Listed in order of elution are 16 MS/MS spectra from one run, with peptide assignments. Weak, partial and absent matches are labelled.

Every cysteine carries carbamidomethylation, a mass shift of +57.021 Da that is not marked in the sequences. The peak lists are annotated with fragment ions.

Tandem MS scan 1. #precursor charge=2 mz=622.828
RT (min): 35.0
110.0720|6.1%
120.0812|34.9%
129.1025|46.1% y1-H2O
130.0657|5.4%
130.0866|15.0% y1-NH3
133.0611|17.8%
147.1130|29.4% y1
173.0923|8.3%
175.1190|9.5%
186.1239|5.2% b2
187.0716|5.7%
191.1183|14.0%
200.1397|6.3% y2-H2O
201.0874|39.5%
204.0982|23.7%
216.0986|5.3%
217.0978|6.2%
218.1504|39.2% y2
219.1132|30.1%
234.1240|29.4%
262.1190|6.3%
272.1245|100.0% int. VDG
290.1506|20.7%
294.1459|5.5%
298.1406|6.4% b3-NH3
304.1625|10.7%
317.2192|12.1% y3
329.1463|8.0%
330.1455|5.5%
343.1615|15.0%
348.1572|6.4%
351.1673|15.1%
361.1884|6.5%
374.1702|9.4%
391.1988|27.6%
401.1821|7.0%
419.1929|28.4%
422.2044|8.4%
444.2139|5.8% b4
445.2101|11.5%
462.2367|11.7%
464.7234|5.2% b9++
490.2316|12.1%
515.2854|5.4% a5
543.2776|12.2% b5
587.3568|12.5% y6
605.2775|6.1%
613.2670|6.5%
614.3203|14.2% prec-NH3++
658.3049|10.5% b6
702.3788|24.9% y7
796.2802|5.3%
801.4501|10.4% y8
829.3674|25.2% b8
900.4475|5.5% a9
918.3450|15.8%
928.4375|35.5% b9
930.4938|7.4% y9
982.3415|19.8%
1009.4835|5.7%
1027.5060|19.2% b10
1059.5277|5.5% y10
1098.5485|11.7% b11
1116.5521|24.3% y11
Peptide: KGEEVDGNVVAK
How sure: 99%
Other candidates: none
Mods: none
Molecular formula: C52H89N15O20
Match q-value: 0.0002
Order not shown by the fragments: G7-N8

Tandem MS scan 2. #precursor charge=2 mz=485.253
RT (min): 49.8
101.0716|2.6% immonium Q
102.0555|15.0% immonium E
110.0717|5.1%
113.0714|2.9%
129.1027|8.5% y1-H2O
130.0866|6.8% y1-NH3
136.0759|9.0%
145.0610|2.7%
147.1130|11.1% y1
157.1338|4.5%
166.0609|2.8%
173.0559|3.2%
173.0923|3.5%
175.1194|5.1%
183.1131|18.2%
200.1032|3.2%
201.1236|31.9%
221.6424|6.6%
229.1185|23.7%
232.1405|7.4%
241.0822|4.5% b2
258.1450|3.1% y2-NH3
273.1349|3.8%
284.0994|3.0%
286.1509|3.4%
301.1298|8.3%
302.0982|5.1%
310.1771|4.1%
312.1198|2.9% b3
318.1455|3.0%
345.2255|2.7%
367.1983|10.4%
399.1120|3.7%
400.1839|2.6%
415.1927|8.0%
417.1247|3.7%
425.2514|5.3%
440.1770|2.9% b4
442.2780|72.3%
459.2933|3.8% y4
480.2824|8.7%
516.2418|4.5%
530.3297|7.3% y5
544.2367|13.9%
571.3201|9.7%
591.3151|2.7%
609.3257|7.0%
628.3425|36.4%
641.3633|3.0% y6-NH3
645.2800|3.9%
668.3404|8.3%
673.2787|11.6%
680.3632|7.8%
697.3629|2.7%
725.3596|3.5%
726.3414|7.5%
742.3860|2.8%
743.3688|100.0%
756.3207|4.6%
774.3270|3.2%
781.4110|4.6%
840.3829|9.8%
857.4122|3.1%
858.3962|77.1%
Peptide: (pyro)-QEAQAALQK
How sure: 90%
Other candidates: none
Mods: cyclisation to pyroglutamate on the N-terminus
Molecular formula: C41H68N12O15
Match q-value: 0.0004
Order not shown by the fragments: Q1-E2, A6-Q8

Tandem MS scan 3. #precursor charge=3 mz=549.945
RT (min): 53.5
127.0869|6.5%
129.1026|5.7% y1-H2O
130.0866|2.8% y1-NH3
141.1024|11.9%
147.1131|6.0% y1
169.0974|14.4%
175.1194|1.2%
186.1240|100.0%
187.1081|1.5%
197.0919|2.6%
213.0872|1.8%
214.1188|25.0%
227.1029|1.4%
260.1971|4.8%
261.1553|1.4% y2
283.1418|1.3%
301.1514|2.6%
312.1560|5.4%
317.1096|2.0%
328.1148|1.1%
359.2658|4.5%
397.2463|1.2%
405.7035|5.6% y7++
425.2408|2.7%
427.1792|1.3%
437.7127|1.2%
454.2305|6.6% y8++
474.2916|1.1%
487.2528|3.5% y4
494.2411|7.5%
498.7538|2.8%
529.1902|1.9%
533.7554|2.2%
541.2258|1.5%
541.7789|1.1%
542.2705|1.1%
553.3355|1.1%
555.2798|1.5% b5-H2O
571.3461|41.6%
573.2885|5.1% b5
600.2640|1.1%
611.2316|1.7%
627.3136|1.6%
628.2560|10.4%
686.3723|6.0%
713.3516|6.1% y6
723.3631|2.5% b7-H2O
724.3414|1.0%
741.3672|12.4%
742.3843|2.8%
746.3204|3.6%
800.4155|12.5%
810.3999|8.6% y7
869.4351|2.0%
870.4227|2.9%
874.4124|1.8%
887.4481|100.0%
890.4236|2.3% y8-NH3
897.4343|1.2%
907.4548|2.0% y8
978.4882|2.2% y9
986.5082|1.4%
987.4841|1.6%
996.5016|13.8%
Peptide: KEESVPAPPPEPENK
How sure: 90%
Other candidates: none
Mods: none
Molecular formula: C72H114N18O26
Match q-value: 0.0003
Order not shown by the fragments: K1-V5, P10-E11, P12-E13

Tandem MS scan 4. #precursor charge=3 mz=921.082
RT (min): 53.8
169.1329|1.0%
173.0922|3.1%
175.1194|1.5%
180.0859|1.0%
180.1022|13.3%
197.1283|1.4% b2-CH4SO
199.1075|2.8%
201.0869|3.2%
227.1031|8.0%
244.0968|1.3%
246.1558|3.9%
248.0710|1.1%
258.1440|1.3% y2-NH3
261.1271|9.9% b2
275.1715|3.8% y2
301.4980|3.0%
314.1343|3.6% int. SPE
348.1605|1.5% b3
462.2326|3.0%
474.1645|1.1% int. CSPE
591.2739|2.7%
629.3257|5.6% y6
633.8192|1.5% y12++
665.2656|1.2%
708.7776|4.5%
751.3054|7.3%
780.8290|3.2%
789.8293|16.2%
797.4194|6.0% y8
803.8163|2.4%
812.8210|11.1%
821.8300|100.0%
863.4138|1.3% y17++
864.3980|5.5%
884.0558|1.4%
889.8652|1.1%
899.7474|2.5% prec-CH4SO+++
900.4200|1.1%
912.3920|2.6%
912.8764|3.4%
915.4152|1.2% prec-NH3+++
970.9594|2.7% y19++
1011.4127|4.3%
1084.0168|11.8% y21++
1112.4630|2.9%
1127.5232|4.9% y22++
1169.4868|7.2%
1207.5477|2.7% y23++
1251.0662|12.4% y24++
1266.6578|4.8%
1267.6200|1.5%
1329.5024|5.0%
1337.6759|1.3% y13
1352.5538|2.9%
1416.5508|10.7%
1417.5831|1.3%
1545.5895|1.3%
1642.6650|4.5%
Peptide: IM(ox)SCSPESQGTTEAPDKEPAPAADQK
How sure: 90%
Other candidates: none
Mods: oxidation on M2
Molecular formula: C112H181N31O46S2
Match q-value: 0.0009
Order not shown by the fragments: I1-M2, P6-E7, S8-Q9, G10-E13, P15-E18, P19-A20, P21-D24, Q25-K26
Apparently also in the isolation window: AEPESCGTM(ox)LCESEAR, 2+, precursor 921.87. Ions: y1 = 175.1194; b2 = 201.0869; y2 = 246.1558; y4 = 462.2326; y5 = 591.2739; y6 = 751.3054; y10 = 1169.4868; y12 = 1416.5508

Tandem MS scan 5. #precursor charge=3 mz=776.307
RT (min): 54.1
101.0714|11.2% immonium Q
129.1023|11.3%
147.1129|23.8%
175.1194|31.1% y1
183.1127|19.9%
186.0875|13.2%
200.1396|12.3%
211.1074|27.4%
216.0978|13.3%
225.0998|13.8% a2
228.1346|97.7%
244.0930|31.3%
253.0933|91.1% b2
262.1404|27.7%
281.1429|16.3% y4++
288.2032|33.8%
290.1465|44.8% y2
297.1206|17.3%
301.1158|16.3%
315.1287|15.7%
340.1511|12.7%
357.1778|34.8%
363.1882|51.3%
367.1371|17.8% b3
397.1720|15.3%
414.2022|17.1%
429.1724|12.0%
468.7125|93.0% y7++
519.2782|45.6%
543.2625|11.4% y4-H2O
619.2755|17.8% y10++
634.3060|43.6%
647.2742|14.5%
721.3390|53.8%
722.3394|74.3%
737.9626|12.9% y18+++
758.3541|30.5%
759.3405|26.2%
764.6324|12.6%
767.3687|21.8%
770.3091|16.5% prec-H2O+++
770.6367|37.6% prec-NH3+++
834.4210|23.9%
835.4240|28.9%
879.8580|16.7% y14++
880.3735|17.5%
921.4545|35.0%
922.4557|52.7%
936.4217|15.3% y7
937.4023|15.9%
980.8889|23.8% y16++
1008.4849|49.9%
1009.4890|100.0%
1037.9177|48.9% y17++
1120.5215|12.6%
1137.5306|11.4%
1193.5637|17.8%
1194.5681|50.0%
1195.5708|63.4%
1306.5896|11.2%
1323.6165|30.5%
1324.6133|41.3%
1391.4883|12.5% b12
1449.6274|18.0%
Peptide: DHNSDYQDDSVDPYDRDDR
How sure: 90%
Other candidates: none
Mods: none
Molecular formula: C93H131N29O42
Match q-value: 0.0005
Order not shown by the fragments: S4-D5, Y6-D9, S10-D12, P13-D15, R16-D17

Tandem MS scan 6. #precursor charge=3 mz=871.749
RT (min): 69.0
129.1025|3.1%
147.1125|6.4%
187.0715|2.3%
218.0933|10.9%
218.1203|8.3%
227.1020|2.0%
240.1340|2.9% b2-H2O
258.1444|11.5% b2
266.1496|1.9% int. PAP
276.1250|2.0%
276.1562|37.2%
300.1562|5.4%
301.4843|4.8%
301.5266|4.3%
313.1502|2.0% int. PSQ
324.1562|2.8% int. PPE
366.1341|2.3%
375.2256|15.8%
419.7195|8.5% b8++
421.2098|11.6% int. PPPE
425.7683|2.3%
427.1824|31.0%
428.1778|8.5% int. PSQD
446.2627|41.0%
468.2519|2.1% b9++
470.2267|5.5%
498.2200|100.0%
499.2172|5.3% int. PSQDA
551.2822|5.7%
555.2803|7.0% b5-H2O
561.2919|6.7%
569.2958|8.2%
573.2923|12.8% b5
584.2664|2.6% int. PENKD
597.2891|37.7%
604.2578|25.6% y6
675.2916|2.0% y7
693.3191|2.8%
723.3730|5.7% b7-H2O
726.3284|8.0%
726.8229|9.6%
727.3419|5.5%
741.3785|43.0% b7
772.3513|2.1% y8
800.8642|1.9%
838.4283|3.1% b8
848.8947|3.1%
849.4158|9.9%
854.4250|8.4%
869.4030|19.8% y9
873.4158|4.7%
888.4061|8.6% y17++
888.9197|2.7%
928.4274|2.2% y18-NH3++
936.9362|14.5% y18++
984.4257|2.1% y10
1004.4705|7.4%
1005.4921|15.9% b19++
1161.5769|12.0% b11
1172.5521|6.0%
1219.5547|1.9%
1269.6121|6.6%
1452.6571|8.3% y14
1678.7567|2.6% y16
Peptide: KEESVPAPPPEPENKDPPAPSQDAS
How sure: 90%
Other candidates: none
Mods: none
Molecular formula: C112H173N29O43
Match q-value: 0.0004
Order not shown by the fragments: K1-E2, E3-V5, P6-A7, P10-E11, P12-K15, P20-S25

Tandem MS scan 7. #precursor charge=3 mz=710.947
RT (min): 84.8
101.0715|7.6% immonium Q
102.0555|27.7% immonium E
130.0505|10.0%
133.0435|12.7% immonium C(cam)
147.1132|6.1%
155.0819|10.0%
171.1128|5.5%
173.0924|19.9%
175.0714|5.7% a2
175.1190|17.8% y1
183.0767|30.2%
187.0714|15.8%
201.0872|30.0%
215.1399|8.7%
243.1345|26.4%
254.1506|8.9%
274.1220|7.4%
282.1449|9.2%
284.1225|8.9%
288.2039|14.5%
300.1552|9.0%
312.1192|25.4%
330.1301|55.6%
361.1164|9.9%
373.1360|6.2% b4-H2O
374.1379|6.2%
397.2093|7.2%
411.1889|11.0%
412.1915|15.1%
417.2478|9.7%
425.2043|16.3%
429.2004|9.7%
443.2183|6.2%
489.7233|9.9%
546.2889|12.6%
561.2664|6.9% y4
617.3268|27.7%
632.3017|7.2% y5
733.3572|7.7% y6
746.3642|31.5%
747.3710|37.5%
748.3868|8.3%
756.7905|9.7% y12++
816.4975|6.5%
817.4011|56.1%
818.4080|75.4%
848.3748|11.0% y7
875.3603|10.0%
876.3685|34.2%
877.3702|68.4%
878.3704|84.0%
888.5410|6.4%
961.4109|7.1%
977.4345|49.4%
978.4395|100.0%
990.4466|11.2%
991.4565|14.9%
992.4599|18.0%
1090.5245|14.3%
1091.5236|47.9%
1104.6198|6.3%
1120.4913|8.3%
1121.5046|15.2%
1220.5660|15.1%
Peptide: DSSTLDPMECM(ox)DTAEEQR
How sure: 50%
Other candidates: DSSTLDPM(ox)ECMDTAEEQR [40%]
The peaks do not settle the modification site.

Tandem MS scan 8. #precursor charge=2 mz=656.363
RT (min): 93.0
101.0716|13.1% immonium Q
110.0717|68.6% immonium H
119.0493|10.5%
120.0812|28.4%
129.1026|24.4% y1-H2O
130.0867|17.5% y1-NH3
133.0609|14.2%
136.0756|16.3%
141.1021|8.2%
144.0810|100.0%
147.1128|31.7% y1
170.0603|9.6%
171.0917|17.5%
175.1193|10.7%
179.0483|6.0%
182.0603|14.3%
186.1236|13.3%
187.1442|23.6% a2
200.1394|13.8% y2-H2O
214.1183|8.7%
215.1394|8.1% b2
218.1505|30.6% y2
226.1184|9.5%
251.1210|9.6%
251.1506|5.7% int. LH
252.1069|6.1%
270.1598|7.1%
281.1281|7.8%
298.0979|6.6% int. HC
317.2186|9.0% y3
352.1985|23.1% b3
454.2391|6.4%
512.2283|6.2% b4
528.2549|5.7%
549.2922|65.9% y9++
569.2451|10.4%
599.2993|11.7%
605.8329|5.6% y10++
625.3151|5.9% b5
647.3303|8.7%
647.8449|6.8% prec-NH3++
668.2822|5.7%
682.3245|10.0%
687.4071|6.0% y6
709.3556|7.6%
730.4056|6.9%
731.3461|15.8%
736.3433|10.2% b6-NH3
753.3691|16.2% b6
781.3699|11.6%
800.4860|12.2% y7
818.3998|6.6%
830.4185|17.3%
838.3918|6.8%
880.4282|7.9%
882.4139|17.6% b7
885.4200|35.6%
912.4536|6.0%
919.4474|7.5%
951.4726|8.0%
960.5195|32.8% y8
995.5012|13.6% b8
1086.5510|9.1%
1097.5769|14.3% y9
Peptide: TLHCIQELVAK
How sure: 90%
Other candidates: none
Mods: only the fixed ones
Molecular formula: C57H98N16O17S
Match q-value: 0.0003
Order not shown by the fragments: none

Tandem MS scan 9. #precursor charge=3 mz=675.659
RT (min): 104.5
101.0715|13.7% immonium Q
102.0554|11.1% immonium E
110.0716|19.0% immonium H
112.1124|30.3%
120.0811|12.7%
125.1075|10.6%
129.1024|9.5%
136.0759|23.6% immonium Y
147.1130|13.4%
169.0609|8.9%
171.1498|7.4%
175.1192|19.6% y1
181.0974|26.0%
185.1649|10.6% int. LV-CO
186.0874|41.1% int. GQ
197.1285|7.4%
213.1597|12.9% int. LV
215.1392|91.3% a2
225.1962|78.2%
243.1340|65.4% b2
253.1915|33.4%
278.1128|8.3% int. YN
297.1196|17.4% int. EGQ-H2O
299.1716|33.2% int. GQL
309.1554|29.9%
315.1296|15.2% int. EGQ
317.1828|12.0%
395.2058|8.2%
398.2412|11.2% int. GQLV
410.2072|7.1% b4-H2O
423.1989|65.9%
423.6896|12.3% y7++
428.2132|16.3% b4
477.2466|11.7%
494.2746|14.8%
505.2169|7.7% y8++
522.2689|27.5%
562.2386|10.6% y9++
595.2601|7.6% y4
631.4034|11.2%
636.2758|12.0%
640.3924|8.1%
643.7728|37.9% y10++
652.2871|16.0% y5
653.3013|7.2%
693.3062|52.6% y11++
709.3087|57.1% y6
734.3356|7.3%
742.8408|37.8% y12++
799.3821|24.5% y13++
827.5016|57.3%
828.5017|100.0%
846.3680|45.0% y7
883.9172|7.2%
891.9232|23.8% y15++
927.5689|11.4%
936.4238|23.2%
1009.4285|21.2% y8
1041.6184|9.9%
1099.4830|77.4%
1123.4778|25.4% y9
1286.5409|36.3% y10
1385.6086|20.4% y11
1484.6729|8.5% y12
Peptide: LEGQLVVYNYHGGPCYR
How sure: 99%
Other candidates: none
Mods: only the fixed ones
Molecular formula: C91H133N25O26S
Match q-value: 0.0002
Order not shown by the fragments: L1-E2, G3-Q4, P14-Y16

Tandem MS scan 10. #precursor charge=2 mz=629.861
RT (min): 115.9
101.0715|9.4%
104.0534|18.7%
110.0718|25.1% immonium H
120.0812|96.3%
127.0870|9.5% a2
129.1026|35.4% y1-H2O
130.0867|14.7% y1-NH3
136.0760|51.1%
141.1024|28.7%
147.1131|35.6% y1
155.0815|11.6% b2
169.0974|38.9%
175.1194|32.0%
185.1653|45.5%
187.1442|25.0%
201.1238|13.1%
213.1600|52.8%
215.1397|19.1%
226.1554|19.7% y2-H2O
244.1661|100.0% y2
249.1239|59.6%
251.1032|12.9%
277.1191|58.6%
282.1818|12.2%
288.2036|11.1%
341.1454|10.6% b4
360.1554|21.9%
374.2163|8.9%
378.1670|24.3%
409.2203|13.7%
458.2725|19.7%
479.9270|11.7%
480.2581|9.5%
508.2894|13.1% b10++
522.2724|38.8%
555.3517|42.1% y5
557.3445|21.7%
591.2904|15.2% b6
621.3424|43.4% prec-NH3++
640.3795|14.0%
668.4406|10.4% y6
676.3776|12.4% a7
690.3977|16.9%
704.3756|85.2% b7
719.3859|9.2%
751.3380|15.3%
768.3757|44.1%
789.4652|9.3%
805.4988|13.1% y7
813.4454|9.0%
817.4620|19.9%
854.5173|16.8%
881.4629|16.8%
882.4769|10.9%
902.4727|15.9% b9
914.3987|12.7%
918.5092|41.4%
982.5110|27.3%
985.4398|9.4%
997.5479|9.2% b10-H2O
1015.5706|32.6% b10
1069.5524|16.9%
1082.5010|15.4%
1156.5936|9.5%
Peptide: GPGELHIPTLPK
How sure: 99%
Other candidates: none
Mods: none
Molecular formula: C58H95N15O16
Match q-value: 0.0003
Order not shown by the fragments: G1-P2, G3-E4, P8-T9

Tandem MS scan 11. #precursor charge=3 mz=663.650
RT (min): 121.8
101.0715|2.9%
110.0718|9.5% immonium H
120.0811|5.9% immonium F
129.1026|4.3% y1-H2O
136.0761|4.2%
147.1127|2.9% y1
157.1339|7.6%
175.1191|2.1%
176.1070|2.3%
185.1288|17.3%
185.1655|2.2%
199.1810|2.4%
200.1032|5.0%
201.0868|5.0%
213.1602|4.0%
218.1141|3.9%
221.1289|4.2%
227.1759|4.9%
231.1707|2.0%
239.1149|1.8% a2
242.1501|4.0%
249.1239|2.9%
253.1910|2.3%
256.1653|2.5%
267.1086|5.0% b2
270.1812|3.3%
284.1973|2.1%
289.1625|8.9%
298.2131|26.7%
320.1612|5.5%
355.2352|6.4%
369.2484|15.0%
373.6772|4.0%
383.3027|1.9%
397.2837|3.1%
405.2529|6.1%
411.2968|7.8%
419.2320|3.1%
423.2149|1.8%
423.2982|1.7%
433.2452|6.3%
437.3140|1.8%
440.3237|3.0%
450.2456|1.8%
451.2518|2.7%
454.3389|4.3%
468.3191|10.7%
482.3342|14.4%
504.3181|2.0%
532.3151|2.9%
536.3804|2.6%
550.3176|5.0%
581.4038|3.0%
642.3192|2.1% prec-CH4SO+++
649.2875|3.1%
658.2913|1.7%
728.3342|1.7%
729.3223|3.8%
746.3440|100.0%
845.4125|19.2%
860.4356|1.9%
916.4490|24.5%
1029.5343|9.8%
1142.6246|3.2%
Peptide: HETASVEM(ox)FEHLITSNK
How sure: 60%
Other candidates: none

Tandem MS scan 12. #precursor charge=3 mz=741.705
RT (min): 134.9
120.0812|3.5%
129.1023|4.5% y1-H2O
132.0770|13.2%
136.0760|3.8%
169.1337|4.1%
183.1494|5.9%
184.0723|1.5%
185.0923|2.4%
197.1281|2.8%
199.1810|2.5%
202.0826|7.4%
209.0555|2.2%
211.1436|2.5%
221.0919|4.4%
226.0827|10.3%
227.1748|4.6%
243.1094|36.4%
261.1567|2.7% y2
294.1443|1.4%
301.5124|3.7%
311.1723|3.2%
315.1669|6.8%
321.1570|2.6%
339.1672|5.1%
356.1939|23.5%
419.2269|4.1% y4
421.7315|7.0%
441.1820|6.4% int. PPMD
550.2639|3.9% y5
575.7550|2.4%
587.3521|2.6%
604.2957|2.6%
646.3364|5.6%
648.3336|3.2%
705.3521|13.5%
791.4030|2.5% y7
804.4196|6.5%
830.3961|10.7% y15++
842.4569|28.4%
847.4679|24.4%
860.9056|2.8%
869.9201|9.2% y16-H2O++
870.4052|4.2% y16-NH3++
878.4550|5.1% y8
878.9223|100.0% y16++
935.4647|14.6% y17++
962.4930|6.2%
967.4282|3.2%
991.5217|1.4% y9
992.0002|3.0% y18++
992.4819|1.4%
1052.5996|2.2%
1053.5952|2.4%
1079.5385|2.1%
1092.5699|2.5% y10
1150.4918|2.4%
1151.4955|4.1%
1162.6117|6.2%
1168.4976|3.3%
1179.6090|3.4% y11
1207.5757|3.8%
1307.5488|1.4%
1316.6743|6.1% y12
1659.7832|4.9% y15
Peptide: SH(ox)ILPPMDHSTISLQMGTNK
How sure: 90%
Other candidates: none
Mods: oxidation on H2
Molecular formula: C94H155N27O31S2
Order not shown by the fragments: S1-H2, P6-D8, L14-Q15, G17-T18, N19-K20
Apparently also in the isolation window: YGVSLDPYPTITR, 2+, precursor 741.38. Ions: b2 = 221.0919; y5 = 587.3521; y7 = 847.4679; y8 = 962.4930; y10 = 1162.6117

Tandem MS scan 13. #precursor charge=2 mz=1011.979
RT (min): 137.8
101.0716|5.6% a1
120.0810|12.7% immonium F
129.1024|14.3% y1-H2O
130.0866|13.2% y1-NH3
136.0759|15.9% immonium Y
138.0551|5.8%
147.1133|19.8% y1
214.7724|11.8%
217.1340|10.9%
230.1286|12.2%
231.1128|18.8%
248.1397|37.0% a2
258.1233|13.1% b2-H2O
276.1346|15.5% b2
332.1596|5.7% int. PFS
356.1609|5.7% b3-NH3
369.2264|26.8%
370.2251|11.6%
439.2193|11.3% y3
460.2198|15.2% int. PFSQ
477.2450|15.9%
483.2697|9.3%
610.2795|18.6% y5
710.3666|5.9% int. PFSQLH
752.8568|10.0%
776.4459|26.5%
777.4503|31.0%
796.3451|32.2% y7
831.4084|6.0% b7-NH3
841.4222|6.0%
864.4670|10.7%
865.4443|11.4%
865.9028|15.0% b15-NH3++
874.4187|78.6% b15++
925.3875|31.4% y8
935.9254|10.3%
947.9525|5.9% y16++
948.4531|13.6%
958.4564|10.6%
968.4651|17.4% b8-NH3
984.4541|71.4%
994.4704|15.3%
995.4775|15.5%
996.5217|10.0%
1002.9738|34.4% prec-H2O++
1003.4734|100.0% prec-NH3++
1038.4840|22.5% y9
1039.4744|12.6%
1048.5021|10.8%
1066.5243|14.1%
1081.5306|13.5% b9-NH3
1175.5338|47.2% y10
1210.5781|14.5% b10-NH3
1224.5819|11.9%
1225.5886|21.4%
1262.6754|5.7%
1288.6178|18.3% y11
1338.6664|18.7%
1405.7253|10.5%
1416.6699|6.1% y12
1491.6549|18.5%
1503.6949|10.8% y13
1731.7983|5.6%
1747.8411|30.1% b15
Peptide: QFPFSQLHIEGEGNYEK
How sure: 99%
Other candidates: none
Mods: none
Molecular formula: C92H131N23O29
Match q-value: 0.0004
Order not shown by the fragments: P3-F4, G11-E12, G13-N14

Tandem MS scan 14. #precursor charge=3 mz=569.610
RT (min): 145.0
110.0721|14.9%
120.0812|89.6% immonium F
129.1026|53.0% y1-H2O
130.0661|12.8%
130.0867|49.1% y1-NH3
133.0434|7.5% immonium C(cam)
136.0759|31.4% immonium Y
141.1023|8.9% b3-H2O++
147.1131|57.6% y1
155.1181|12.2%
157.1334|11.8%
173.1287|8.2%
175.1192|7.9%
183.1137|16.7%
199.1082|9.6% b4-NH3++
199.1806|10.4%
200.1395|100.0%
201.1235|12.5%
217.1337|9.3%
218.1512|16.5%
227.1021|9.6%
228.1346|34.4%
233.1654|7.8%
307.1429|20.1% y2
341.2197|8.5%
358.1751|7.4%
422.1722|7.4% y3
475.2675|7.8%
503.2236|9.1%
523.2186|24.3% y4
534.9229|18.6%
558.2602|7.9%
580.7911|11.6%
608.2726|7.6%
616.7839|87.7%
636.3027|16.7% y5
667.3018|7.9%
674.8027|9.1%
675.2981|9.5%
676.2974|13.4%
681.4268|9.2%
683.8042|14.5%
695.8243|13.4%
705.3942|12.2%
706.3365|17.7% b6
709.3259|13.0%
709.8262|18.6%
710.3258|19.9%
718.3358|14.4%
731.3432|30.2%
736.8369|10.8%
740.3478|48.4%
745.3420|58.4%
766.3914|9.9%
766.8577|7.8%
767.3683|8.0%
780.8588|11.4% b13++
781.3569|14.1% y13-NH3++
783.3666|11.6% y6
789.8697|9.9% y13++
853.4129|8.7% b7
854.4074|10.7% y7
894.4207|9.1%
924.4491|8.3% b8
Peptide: KIGDEYFAFITDCK
How sure: 99%
Other candidates: none
Mods: only the fixed ones
Molecular formula: C78H115N17O24S
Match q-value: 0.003
Order not shown by the fragments: I2-Y6

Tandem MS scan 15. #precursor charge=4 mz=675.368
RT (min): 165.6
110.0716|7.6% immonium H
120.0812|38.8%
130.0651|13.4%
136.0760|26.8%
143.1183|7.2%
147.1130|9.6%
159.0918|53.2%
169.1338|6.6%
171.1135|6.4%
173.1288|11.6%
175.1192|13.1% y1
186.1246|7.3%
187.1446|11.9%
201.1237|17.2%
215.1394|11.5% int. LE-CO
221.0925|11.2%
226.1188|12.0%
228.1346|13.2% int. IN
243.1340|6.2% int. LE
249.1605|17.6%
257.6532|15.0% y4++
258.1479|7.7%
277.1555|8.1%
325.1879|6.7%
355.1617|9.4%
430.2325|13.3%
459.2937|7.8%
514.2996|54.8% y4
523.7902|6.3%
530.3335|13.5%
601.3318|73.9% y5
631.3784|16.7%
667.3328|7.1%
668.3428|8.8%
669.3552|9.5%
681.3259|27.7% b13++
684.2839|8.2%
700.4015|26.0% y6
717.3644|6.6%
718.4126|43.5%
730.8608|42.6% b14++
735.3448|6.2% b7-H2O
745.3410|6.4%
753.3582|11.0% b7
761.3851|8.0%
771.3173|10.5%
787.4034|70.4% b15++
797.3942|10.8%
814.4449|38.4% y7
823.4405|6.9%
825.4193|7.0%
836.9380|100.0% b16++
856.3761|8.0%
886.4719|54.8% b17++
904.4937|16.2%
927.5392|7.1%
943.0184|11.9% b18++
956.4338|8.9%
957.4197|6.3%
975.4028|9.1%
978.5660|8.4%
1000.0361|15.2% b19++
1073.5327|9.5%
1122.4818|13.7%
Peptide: RPPAESDLAATDHVLVVINVSPLER
How sure: 90%
Other candidates: none
Mods: none
Molecular formula: C118H196N34O38
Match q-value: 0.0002
Order not shown by the fragments: R1-D7, L8-H13, P22-E24

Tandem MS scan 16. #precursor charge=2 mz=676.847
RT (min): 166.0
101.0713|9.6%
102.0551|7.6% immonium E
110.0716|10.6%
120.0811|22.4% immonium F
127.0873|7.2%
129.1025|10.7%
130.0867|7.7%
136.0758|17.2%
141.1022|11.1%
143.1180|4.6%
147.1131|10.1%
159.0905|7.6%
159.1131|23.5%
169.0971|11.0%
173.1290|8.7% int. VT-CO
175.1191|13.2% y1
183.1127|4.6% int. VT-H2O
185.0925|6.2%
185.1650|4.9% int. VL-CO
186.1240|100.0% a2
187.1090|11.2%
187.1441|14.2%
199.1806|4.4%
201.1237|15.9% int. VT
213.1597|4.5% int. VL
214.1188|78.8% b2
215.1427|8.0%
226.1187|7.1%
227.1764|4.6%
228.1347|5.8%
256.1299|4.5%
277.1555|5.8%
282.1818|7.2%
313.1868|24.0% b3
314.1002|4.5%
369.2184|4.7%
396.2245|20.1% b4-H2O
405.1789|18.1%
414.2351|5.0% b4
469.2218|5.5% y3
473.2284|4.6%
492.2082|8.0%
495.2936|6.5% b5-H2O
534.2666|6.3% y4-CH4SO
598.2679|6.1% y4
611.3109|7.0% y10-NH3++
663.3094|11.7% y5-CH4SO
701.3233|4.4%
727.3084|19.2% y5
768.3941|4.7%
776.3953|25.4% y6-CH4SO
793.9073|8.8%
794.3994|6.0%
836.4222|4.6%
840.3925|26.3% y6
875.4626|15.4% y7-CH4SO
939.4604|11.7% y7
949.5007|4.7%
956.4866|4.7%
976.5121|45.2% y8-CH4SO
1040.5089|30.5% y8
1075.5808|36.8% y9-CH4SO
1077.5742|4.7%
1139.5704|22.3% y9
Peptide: NVVTVLEEFM(ox)R
How sure: 99%
Other candidates: none
Mods: oxidation on M10
Molecular formula: C59H97N15O19S
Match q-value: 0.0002
Order not shown by the fragments: N1-V2, F9-M10

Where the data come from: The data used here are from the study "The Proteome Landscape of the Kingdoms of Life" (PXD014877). Proteins were cut into peptides with trypsin. Mass spectrometer Q Exactive, fragmentation HCD.